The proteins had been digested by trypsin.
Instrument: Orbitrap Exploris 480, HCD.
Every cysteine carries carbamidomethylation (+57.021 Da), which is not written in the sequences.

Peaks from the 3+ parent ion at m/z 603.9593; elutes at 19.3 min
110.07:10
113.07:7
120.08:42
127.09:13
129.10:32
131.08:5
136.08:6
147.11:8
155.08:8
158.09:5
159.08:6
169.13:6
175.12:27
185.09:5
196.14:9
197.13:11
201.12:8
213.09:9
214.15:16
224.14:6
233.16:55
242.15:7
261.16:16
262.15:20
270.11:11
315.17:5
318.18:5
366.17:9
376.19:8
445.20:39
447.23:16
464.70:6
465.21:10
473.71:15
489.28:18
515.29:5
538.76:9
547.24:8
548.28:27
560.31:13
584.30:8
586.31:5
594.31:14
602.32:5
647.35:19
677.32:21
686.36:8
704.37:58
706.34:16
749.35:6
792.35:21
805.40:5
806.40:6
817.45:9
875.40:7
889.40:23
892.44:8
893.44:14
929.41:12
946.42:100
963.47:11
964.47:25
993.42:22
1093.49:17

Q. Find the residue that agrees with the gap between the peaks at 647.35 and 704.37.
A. Observed difference: 57.02. Matching residue: glycine (G). Residue mass: 57.02.

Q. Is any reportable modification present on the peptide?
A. Reportable modification: yes; oxidation on M7.

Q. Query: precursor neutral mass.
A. 1808.856 Da = 3 × (m/z − 1.00728).

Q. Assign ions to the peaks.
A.
- y7, 704.37
- y1, 175.12
- b9, 993.42
- y6, 647.35
- y4, 489.28
- y5, 560.31
- y8, 817.45
- b7-H2O++, 366.17
- y7-H2O, 686.36
- b6-H2O, 584.30
- b7, 749.35
- b5, 515.29
- b6, 602.32
- y1-NH3, 158.09
- int(SQV), 315.17

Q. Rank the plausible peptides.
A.
- KLDSASM(+15.99)EDLGSASQVR	99%
Further peaks fit a co-eluting peptide: QLASVTVEDSR, charge 2, m/z 602.81; its peaks: b2 242.15, y2 262.15, y6 706.34, y7 805.40, y8 892.44, y9 963.47